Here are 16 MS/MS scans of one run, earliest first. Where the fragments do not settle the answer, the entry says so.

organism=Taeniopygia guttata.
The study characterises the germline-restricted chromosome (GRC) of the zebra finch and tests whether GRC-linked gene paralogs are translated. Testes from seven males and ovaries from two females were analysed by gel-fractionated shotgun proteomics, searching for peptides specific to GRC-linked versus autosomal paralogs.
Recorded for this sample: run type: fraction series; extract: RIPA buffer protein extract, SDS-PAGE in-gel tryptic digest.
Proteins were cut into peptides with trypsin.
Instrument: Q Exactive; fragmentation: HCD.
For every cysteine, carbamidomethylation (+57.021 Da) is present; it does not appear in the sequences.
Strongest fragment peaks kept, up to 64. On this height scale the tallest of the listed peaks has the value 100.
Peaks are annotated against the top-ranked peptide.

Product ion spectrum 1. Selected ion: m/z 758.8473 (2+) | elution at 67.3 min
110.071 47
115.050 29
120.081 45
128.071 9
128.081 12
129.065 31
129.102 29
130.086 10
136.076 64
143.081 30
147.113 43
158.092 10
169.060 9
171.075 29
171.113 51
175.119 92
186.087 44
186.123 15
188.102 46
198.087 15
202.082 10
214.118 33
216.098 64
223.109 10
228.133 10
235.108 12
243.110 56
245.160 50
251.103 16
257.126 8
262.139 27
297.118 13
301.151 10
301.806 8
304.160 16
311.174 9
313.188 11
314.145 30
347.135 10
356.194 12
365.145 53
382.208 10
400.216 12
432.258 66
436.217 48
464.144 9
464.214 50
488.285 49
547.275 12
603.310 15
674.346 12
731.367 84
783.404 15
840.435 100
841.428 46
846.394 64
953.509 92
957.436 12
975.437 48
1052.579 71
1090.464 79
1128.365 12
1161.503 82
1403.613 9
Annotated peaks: 175.119 -> y1+, 304.160 -> y2+, 488.285 -> y4+, 603.310 -> y5+, 674.346 -> y6+, 731.367 -> y7+, 846.394 -> y8+, 975.437 -> y9+, 1090.464 -> y10+, 1161.503 -> y11+, 1403.613 -> y14+, 171.113 -> b2+, 228.133 -> b3+, 356.194 -> b4+, 158.092 -> y1-NH3+, 400.216 -> y3-NH3+, 957.436 -> y9-H2O+, 243.110 -> internal-GGQ, 257.126 -> internal-GQA, 314.145 -> internal-GGQA
Putative peptide: IGGQADEDGADALER
Posterior probability: 0.75
Alternative assignments: none of these [0.25]

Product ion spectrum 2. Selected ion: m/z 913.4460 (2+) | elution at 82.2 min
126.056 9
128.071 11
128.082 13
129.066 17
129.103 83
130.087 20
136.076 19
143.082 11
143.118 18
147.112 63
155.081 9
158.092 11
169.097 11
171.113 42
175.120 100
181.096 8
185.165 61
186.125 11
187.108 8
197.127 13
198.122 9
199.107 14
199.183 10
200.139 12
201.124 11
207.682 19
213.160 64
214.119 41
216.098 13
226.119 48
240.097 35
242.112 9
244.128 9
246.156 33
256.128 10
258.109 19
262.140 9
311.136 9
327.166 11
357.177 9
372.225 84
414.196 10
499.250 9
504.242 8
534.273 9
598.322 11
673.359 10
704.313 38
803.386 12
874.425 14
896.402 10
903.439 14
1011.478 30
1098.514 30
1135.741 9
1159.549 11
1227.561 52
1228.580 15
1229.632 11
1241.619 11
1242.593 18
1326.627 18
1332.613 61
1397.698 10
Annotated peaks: 175.120 -> y1+, 246.156 -> y2+, 504.242 -> y4+, 704.313 -> y6+, 803.386 -> y7+, 874.425 -> y8+, 1011.478 -> y9+, 1098.514 -> y10+, 1227.561 -> y11+, 1326.627 -> y12+, 171.113 -> b2+, 499.250 -> b5+, 598.322 -> b6+, 158.092 -> y1-NH3+, 143.118 -> a2+
Putative peptide: GIEQAVESHAVAEEEAR selected as M+1
Posterior probability: 0.99
Alternative assignments: nothing close
Formula: C75H121N23O30; Calculated mass: 1823.8650 Da; Explained intensity: 30%; Stretches of unproven order: G1-I2, E3-A5, A12-E13

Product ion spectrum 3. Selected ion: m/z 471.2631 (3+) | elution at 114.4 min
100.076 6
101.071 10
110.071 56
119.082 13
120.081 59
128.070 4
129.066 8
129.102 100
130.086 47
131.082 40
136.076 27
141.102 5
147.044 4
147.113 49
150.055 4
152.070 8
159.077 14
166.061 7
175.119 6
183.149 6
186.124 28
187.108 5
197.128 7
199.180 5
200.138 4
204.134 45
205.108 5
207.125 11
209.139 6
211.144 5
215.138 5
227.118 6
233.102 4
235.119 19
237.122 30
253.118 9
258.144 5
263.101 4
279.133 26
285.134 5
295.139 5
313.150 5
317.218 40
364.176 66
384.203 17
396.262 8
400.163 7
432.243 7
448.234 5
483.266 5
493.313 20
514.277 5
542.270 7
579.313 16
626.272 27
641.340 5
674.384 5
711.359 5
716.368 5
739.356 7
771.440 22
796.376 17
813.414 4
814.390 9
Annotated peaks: 279.133 -> y2+, 674.384 -> y6+, 771.440 -> y7+, 159.077 -> b2+, 542.270 -> b5+, 641.340 -> b6+, 131.082 -> a2+, 514.277 -> a5+, 384.203 -> internal-FVH, 396.262 -> internal-PLGK, 493.313 -> internal-PPLGK, 110.071 -> immonium H, 120.081 -> immonium F, 136.076 -> immonium Y
Putative peptide: SAFVHVPPLGKPY
Posterior probability: 0.70
Alternative assignments: none of these [0.30]

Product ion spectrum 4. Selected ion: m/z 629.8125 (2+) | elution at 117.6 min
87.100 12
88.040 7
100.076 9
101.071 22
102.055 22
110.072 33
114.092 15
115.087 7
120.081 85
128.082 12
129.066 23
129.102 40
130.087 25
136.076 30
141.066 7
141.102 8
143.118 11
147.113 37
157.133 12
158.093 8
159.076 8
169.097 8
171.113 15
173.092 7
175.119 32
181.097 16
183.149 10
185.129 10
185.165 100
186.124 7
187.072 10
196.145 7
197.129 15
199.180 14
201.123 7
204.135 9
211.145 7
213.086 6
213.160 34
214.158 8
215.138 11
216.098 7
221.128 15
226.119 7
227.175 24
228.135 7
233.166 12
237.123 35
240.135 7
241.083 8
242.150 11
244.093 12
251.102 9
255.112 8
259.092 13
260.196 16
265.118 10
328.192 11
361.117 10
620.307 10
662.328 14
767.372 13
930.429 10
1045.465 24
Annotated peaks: 147.113 -> y1+, 260.196 -> y2+, 620.307 -> y5+, 767.372 -> y6+, 930.429 -> y7+, 1045.465 -> y8+, 213.160 -> b2+, 129.102 -> y1-H2O+, 130.087 -> y1-NH3+, 185.165 -> a2+, 361.117 -> internal-CAE, 88.040 -> immonium D, 102.055 -> immonium E, 120.081 -> immonium F, 136.076 -> immonium Y
Putative peptide: LVDYFCAEIK selected as M+1
Posterior probability: 0.99
Alternative assignments: nothing close
Formula: C58H88N12O17S; Calculated mass: 1256.6111 Da; Explained intensity: 44%; Stretches of unproven order: L1-V2, C6-E8

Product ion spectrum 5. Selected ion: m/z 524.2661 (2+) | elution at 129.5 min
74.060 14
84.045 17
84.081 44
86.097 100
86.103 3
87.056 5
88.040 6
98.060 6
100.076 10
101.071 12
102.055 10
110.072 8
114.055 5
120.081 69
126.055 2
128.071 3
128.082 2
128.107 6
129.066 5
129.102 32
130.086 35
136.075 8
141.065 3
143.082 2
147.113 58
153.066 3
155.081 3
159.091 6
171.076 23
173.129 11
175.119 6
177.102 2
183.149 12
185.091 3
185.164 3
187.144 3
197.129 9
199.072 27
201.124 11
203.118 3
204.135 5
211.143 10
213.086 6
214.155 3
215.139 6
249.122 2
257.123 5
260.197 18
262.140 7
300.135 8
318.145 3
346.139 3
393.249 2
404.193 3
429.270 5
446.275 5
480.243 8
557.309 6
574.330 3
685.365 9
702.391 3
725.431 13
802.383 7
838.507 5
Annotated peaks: 147.113 -> y1+, 260.197 -> y2+, 446.275 -> y3+, 574.330 -> y4+, 702.391 -> y5+, 199.072 -> b2+, 346.139 -> b3+, 129.102 -> y1-H2O+, 130.086 -> y1-NH3+, 557.309 -> y4-NH3+, 685.365 -> y5-NH3+, 114.055 -> a1+, 171.076 -> a2+, 318.145 -> a3+, 257.123 -> internal-QQ, 404.193 -> internal-FQQ, 84.045 -> immonium Q-NH3, 84.081 -> immonium K-NH3, 86.097 -> immonium L/I, 88.040 -> immonium D, 101.071 -> immonium Q, 120.081 -> immonium F, 159.091 -> immonium W
Putative peptide: (+26.02)-DGFQQWLK
Posterior probability: 0.85
Alternative assignments: none of these [0.15]
Calculated mass: 1046.5185 Da; Explained intensity: 67%; Stretches of unproven order: D1-G2

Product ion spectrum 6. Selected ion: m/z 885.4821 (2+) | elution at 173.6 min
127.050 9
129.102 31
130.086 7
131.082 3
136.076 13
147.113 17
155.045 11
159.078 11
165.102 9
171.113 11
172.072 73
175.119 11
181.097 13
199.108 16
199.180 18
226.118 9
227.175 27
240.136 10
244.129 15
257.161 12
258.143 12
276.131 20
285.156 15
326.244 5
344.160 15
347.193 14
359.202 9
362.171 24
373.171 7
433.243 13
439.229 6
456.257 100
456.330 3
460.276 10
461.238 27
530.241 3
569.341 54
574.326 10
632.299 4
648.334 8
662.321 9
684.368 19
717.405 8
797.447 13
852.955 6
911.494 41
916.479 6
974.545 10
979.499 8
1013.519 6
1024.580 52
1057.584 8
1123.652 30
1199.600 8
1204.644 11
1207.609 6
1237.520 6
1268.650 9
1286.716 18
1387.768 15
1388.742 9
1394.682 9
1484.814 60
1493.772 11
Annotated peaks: 175.119 -> y1+, 359.202 -> y3+, 456.257 -> y4+, 569.341 -> y5+, 684.368 -> y6+, 797.447 -> y7+, 911.494 -> y8+, 1024.580 -> y9+, 1123.652 -> y10+, 1286.716 -> y11+, 1387.768 -> y12+, 1484.814 -> y13+, 172.072 -> b2+, 285.156 -> b3+, 439.229 -> y4-NH3+, 155.045 -> b2-NH3+, 257.161 -> a3+, 171.113 -> internal-PT-CO, 181.097 -> internal-PT-H2O, 199.108 -> internal-PT, 344.160 -> internal-PTY-H2O, 362.171 -> internal-PTY, 461.238 -> internal-PTYV, 574.326 -> internal-PTYVI, 136.076 -> immonium Y
Putative peptide: GNIPTYVINLDLPPSR selected as M+1
Posterior probability: 0.99
Alternative assignments: nothing close
Formula: C80H129N21O24; Calculated mass: 1767.9519 Da; Explained intensity: 63%; Stretches of unproven order: G1-N2, P14-S15

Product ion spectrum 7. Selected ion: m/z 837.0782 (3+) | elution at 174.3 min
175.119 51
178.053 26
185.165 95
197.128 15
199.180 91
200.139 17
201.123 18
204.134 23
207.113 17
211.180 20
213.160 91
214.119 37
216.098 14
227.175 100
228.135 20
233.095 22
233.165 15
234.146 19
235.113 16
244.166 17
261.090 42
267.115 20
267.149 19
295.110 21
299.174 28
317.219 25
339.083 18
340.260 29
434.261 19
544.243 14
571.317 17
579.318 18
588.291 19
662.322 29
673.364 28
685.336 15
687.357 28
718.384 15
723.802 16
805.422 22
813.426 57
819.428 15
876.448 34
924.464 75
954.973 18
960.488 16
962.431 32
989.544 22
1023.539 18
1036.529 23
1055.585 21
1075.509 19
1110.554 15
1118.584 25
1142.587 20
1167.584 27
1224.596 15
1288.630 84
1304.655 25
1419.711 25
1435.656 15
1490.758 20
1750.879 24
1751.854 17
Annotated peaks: 234.146 -> y2+, 434.261 -> y4+, 571.317 -> y5+, 718.384 -> y6+, 805.422 -> y7+, 876.448 -> y8+, 989.544 -> y9+, 1118.584 -> y10+, 1419.711 -> y13+, 1490.758 -> y14+, 1750.879 -> y16+, 924.464 -> y17++, 213.160 -> b2+, 185.165 -> a2+, 544.243 -> internal-PPYAD
Putative peptide: VLMEMGPPYADSVELASFHSISK selected as M+1
Posterior probability: 0.99
Alternative assignments: nothing close
Formula: C112H174N26O35S2; Calculated mass: 2507.2076 Da; Explained intensity: 28%; Stretches of unproven order: V1-L2, M3-G6, P8-Y9, D11-V13, S20-I21, S22-K23

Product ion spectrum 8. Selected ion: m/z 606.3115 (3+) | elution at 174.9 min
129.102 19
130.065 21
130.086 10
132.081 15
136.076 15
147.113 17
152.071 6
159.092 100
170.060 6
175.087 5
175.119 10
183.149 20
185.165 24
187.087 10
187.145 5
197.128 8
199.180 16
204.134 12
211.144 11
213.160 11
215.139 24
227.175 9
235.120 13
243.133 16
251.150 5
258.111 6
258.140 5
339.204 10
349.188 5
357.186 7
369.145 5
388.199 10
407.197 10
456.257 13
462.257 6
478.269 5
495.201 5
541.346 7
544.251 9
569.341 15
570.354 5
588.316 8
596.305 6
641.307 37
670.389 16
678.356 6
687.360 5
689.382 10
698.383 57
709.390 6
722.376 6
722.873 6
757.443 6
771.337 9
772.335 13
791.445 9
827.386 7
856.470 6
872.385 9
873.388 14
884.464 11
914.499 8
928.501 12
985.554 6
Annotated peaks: 175.119 -> y1+, 678.356 -> y5+, 791.445 -> y6+, 928.501 -> y7+, 722.376 -> y12++, 243.133 -> b2+, 215.139 -> a2+, 722.873 -> y12++ 13C
Putative peptide: IEEPDGFVHLENFLR selected as M+2
Posterior probability: 0.85
Alternative assignments: none of these [0.15]
Formula: C83H123N21O25; Calculated mass: 1813.8999 Da; Explained intensity: 11%; Stretches of unproven order: I1-E2, P4-V8, E11-L14

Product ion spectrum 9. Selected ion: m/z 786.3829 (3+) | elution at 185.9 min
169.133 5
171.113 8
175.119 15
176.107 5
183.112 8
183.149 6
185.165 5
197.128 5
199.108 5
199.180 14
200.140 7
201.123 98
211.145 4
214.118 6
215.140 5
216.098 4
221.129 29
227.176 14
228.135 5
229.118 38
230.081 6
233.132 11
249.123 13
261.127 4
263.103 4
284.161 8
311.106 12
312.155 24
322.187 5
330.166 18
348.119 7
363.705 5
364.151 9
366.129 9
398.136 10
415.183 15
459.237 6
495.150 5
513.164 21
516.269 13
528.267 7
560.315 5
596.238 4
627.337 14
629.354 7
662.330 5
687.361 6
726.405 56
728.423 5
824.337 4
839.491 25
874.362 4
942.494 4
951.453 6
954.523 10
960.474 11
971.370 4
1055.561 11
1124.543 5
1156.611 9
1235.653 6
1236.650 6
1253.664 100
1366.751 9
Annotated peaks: 175.119 -> y1+, 322.187 -> y2+, 516.269 -> y4+, 629.354 -> y5+, 726.405 -> y6+, 363.705 -> y6++, 839.491 -> y7+, 954.523 -> y8+, 1055.561 -> y9+, 1156.611 -> y10+, 1253.664 -> y11+, 627.337 -> y11++, 1366.751 -> y12+, 229.118 -> b2+, 330.166 -> b3+, 1235.653 -> y11-H2O+, 1236.650 -> y11-NH3+, 312.155 -> b3-H2O+, 824.337 -> b7-H2O+, 971.370 -> b8-H2O+, 201.123 -> a2+, 171.113 -> internal-LG, 183.149 -> internal-IP-CO, 197.128 -> internal-LT-H2O, 199.108 -> internal-PT, 211.145 -> internal-IP, 215.140 -> internal-LT, 221.129 -> internal-TF-CO, 233.132 -> internal-M(+15.99)I-CO, 249.123 -> internal-TF, 261.127 -> internal-M(+15.99)I, 263.103 -> internal-FD, 311.106 -> internal-YM(+15.99), 348.119 -> internal-DSY-H2O, 364.151 -> internal-TFD, 366.129 -> internal-DSY, 398.136 -> internal-SYM(+15.99), 415.183 -> internal-PTTD, 513.164 -> internal-DSYM(+15.99), 528.267 -> internal-PTTDL
Putative peptide: DLTFDSYM(+15.99)IPTTDLPLGHFR selected as M+2
Posterior probability: 0.99
Alternative assignments: nothing close
Formula: C107H159N25O33S; Calculated mass: 2354.1253 Da; Explained intensity: 81%; Stretches of unproven order: D1-L2, F4-M8, G17-H18

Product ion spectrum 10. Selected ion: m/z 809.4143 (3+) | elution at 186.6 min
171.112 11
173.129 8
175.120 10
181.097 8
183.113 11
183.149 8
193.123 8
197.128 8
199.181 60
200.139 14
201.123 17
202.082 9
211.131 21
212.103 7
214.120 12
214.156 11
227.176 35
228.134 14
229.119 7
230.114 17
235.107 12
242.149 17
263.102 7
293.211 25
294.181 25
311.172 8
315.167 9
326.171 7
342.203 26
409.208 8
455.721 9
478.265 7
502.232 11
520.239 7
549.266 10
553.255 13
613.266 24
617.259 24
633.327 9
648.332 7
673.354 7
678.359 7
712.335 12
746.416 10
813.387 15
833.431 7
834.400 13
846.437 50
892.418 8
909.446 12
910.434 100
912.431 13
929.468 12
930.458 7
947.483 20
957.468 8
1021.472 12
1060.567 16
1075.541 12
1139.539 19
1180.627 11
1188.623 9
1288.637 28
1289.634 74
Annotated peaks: 294.181 -> y2+, 409.208 -> y3+, 613.266 -> y5+, 712.335 -> y6+, 813.387 -> y7+, 910.434 -> y8+, 455.721 -> y8++, 1139.539 -> y10+, 227.176 -> b2+, 342.203 -> b3+, 633.327 -> b6+, 746.416 -> b7+, 833.431 -> b8+, 947.483 -> b9+, 1060.567 -> b10+, 1188.623 -> b11+, 549.266 -> y5-CH4SO+, 648.332 -> y6-CH4SO+, 846.437 -> y8-CH4SO+, 892.418 -> y8-H2O+, 1021.472 -> y9-NH3+, 1075.541 -> y10-CH4SO+, 929.468 -> b9-H2O+, 930.458 -> b9-NH3+, 199.181 -> a2+, 173.129 -> internal-SL-CO, 183.113 -> internal-SL-H2O, 200.139 -> internal-NL-CO, 201.123 -> internal-SL, 202.082 -> internal-SN, 212.103 -> internal-TQ-H2O, 214.156 -> internal-LQ-CO, 228.134 -> internal-NL, 229.119 -> internal-LD, 230.114 -> internal-TQ, 235.107 -> internal-DF-CO, 242.149 -> internal-LQ, 263.102 -> internal-DF, 315.167 -> internal-LSN, 502.232 -> internal-PTVGM(+15.99), 617.259 -> internal-PTVGM(+15.99)N(+0.98)
Putative peptide: LLDFGSLSNLQVTQPTVGM(+15.99)N(+0.98)FK
Posterior probability: 0.99
Alternative assignments: nothing close
Formula: C108H172N26O35S; Calculated mass: 2425.2199 Da; Explained intensity: 69%; Stretches of unproven order: F4-S6, T13-Q14, G18-M19, F21-K22

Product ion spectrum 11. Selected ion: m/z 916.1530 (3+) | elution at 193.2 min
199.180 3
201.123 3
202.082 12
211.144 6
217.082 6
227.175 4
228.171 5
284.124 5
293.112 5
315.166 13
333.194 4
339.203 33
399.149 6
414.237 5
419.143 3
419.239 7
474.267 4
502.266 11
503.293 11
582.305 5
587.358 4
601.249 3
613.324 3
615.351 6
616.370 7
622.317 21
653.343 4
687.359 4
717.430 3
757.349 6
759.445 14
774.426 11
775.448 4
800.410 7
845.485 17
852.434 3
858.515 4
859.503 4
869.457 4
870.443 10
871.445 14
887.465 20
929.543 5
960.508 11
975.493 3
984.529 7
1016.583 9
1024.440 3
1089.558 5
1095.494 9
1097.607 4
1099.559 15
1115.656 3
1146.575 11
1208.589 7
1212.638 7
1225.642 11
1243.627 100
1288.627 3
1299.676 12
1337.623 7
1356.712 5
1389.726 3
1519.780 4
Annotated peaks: 333.194 -> y3+, 503.293 -> y5+, 616.370 -> y6+, 717.430 -> y7+, 845.485 -> y9+, 960.508 -> y10+, 1089.558 -> y11+, 1146.575 -> y12+, 1243.627 -> y13+, 622.317 -> y13++, 1356.712 -> y14+, 1519.780 -> y15+, 202.082 -> b2+, 315.166 -> b3+, 414.237 -> b4+, 887.465 -> b9+, 984.529 -> b10+, 1097.607 -> b11+, 1225.642 -> b12+, 613.324 -> y13-H2O++, 757.349 -> b8-NH3+, 869.457 -> b9-H2O+, 870.443 -> b9-NH3+, 211.144 -> internal-IP, 284.124 -> internal-PGE, 339.203 -> internal-PLQ, 399.149 -> internal-PGED, 502.266 -> internal-PLQY, 615.351 -> internal-PLQYL, 871.445 -> b9-NH3+ 13C
Putative peptide: SNLVGM(+15.99)GVIPLQYLPGEDAGTLGLTGR selected as M+2
Posterior probability: 0.99
Alternative assignments: nothing close
Formula: C120H198N32O39S; Calculated mass: 2743.4215 Da; Explained intensity: 66%; Stretches of unproven order: S1-N2, G5-I9, A19-G20, G23-L24, T25-R27

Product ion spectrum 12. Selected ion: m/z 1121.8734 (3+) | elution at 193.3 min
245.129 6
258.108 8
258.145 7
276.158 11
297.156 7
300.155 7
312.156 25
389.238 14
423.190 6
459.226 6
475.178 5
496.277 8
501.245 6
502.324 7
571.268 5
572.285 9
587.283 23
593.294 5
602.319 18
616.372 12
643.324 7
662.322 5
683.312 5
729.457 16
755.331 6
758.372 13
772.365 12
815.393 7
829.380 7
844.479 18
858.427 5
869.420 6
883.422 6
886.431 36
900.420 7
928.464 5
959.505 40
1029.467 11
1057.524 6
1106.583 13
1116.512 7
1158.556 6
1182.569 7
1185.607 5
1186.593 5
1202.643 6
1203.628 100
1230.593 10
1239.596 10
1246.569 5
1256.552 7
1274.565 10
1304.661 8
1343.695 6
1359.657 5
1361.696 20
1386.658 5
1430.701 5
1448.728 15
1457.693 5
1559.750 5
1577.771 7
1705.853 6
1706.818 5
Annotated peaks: 276.158 -> y2+, 389.238 -> y3+, 502.324 -> y4+, 616.372 -> y5+, 729.457 -> y6+, 844.479 -> y7+, 959.505 -> y8+, 1106.583 -> y9+, 1203.628 -> y10+, 602.319 -> y10++, 1304.661 -> y11+, 1361.696 -> y12+, 1448.728 -> y13+, 1577.771 -> y14+, 1705.853 -> y16+, 300.155 -> b3+, 496.277 -> b5+, 758.372 -> b7+, 886.431 -> b8+, 1182.569 -> b11+, 1239.596 -> b12+, 1386.658 -> b13+, 1457.693 -> b14+, 258.145 -> y2-H2O+, 1185.607 -> y10-H2O+, 1186.593 -> y10-NH3+, 1343.695 -> y12-H2O+, 1430.701 -> y13-H2O+, 1559.750 -> y14-H2O+, 1230.593 -> y24-NH3++, 593.294 -> b6-H2O+, 245.129 -> internal-PF, 258.108 -> internal-AEG, 297.156 -> internal-PQA, 312.156 -> internal-PVD, 459.226 -> internal-PVDF, 501.245 -> internal-FQPQ, 572.285 -> internal-PQAGFA, 587.283 -> internal-PVDFQ
Putative peptide: GLEPVDFQPQAGFAAEGAESGTPFN(+0.98)DINLLEK selected as M+1
Posterior probability: 0.90
Alternative assignments: nothing close
Formula: C150H224N36O52; Calculated mass: 3361.5990 Da; Explained intensity: 77%; Stretches of unproven order: G1-E3, P4-V5, D6-F7, P9-A11, A15-E16, G17-A18, E31-K32

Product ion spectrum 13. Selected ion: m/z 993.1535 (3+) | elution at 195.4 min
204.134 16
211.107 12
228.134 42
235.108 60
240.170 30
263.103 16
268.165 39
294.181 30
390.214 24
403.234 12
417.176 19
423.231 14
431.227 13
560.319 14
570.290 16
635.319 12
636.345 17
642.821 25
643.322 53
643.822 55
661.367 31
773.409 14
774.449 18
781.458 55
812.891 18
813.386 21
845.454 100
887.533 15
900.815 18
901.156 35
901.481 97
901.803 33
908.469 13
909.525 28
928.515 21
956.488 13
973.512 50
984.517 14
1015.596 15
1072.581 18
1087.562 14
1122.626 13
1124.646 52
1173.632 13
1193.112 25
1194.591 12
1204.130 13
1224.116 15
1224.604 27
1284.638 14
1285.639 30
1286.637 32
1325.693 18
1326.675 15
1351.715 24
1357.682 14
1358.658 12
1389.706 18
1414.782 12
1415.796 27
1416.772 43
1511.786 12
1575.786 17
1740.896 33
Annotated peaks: 635.319 -> y5+, 845.454 -> y7+, 423.231 -> y7++, 973.512 -> y8+, 1072.581 -> y9+, 1173.632 -> y10+, 1389.706 -> y12+, 1575.786 -> y13+, 1224.604 -> y21++, 263.103 -> b2+, 417.176 -> b4+, 781.458 -> y7-CH4SO+, 956.488 -> y8-NH3+, 1285.639 -> y11-NH3+, 643.322 -> y11-NH3++, 1511.786 -> y13-CH4SO+, 235.108 -> a2+, 268.165 -> internal-PGI, 431.227 -> internal-PGIY, 643.822 -> y11-NH3++ 13C, 1286.637 -> y11-NH3+ 13C
Putative peptide: DFPGIYTAISAHQ(+0.98)WSETVQPIM(+15.99)EALR
Posterior probability: 0.50
Alternative assignments: DFPGIYTAISAHQWSETVQPIM(+15.99)EALR selected as M+1 [0.35]

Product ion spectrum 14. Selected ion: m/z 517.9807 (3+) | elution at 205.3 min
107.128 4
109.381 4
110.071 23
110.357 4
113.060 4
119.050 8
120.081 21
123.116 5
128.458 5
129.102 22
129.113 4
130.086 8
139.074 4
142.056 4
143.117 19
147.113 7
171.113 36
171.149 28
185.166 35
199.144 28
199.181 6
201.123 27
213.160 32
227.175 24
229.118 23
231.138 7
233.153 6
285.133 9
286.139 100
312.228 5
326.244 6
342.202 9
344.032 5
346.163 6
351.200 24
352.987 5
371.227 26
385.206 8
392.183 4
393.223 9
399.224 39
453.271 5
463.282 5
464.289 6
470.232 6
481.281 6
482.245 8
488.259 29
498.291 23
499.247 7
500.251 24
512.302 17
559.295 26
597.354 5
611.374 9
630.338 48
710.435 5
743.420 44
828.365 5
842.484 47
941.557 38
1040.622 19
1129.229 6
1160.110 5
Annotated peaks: 147.113 -> y1+, 351.200 -> y3+, 488.259 -> y4+, 559.295 -> y5+, 630.338 -> y6+, 743.420 -> y7+, 842.484 -> y8+, 941.557 -> y9+, 1040.622 -> y10+, 171.113 -> b2+, 286.139 -> b3+, 399.224 -> b4+, 512.302 -> b5+, 611.374 -> b6+, 710.435 -> b7+, 129.102 -> y1-H2O+, 130.086 -> y1-NH3+, 143.117 -> a2+, 371.227 -> a4+, 171.149 -> internal-VV-CO, 185.166 -> internal-LV-CO, 199.144 -> internal-VV, 199.181 -> internal-IL-CO, 201.123 -> internal-DI-CO, 213.160 -> internal-LV, 227.175 -> internal-IL, 229.118 -> internal-DI, 285.133 -> internal-HF, 312.228 -> internal-LVV, 326.244 -> internal-ILV, 342.202 -> internal-DIL, 393.223 -> internal-LAAH, 110.071 -> immonium H, 120.081 -> immonium F
Putative peptide: LGDILVVVLAAHFGK
Posterior probability: 0.99
Alternative assignments: nothing close
Formula: C74H122N18O18; Calculated mass: 1550.9184 Da; Explained intensity: 81%; Peptide ends: one end was not made by the enzyme; Stretches of unproven order: L1-G2, F13-G14

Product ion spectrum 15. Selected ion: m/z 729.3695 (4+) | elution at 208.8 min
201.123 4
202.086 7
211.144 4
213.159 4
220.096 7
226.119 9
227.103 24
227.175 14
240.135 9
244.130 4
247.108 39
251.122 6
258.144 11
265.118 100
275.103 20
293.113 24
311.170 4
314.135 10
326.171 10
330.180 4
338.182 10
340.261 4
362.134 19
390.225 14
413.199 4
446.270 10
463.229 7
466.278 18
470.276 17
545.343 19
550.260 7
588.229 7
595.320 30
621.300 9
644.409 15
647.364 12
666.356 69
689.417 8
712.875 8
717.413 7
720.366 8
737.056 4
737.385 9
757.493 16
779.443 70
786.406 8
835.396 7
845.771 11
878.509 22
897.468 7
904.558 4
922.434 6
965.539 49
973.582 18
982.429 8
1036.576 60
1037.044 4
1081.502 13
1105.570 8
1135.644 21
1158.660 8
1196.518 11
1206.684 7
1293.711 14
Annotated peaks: 338.182 -> y2+, 466.278 -> y3+, 595.320 -> y4+, 666.356 -> y5+, 779.443 -> y6+, 390.225 -> y6++, 878.509 -> y7+, 965.539 -> y8+, 1036.576 -> y9+, 1135.644 -> y10+, 1206.684 -> y11+, 1293.711 -> y12+, 647.364 -> y12++, 712.875 -> y13++, 786.406 -> y14++, 737.056 -> y20+++, 293.113 -> b2+, 550.260 -> b10++, 275.103 -> b2-H2O+, 362.134 -> b3-H2O+, 588.229 -> b5-H2O+, 982.429 -> b9-H2O+, 1081.502 -> b10-H2O+, 1196.518 -> b11-H2O+, 265.118 -> a2+, 213.159 -> internal-VL, 227.103 -> internal-PE, 240.135 -> internal-EK-H2O, 244.130 -> internal-DK, 258.144 -> internal-EK, 314.135 -> internal-SPE, 326.171 -> internal-PEV, 413.199 -> internal-SPEV, 463.229 -> internal-PEVH, 621.300 -> internal-PEVHSA, 737.385 -> y20+++ 13C
Putative peptide: EYSPEVHSAVDKFMSAVASVLAEKYR selected as M+1
Posterior probability: 0.99
Alternative assignments: nothing close
Formula: C130H201N33O41S; Calculated mass: 2912.4378 Da; Explained intensity: 72%; Stretches of unproven order: E1-Y2, S3-V6, H7-V10, D11-K12, Y25-R26

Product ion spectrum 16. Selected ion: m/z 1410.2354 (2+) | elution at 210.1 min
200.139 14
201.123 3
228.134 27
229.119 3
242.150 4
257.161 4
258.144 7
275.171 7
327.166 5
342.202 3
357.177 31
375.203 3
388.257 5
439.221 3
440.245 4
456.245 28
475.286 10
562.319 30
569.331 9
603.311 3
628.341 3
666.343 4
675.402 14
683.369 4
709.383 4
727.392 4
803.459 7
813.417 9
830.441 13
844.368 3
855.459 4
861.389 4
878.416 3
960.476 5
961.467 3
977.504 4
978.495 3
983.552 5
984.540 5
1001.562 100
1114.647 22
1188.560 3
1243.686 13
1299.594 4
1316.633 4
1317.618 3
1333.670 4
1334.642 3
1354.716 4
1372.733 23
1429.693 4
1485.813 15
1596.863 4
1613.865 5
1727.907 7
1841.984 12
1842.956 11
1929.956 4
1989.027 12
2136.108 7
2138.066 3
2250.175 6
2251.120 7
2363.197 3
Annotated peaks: 275.171 -> y2+, 388.257 -> y3+, 475.286 -> y4+, 562.319 -> y5+, 675.402 -> y6+, 803.459 -> y7+, 1001.562 -> y9+, 1114.647 -> y10+, 1243.686 -> y11+, 1372.733 -> y12+, 1485.813 -> y13+, 1613.865 -> y14+, 1727.907 -> y15+, 1989.027 -> y17+, 2136.108 -> y18+, 2363.197 -> y20+, 228.134 -> b2+, 357.177 -> b3+, 456.245 -> b4+, 569.331 -> b5+, 683.369 -> b6+, 830.441 -> b7+, 977.504 -> b8+, 257.161 -> y2-H2O+, 258.144 -> y2-NH3+, 983.552 -> y9-H2O+, 984.540 -> y9-NH3+, 1354.716 -> y12-H2O+, 1596.863 -> y14-NH3+, 855.459 -> y15-H2O++, 439.221 -> b4-NH3+, 666.343 -> b6-NH3+, 813.417 -> b7-NH3+, 960.476 -> b8-NH3+, 1188.560 -> b10-NH3+, 1316.633 -> b11-NH3+, 1429.693 -> b12-NH3+, 200.139 -> a2+, 201.123 -> internal-IS, 229.119 -> internal-EV, 242.150 -> internal-QI, 327.166 -> internal-PTQ, 342.202 -> internal-IEV, 375.203 -> internal-LNF
Putative peptide: NIEVLNFFNNQIEELPTQISSLQK selected as M+1
Posterior probability: 0.99
Alternative assignments: nothing close
Formula: C126H200N32O41; Calculated mass: 2817.4549 Da; Explained intensity: 85%; Stretches of unproven order: N1-I2, P16-T17, Q23-K24